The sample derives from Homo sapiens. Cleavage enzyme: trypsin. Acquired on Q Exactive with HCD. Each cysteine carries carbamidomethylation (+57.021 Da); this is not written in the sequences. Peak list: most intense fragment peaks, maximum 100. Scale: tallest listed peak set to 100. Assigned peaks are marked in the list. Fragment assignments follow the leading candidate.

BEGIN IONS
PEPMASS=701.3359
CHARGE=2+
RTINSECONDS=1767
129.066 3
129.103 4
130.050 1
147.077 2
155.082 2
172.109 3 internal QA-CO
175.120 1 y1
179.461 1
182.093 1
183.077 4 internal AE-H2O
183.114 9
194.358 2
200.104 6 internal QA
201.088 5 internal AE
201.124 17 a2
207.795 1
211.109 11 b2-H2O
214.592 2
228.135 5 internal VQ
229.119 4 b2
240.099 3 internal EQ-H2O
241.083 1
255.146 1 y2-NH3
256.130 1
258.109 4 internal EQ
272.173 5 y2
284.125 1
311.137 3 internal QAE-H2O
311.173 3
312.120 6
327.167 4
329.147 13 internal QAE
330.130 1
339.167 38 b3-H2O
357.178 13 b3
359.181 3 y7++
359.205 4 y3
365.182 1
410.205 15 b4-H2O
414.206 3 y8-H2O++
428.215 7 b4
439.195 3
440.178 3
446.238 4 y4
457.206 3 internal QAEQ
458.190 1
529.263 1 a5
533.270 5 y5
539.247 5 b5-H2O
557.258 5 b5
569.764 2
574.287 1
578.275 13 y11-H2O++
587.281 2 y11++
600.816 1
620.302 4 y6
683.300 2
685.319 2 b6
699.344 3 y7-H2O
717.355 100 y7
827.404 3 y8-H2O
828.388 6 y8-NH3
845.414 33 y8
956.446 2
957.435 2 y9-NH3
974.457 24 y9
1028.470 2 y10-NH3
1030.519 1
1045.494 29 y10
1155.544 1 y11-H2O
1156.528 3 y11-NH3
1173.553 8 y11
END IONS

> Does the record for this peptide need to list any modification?
No, none to report.

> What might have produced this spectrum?
EVQAEQPSSSSPR
Match probability: 0.99

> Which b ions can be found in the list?
b2, b3, b4, b5 and b6.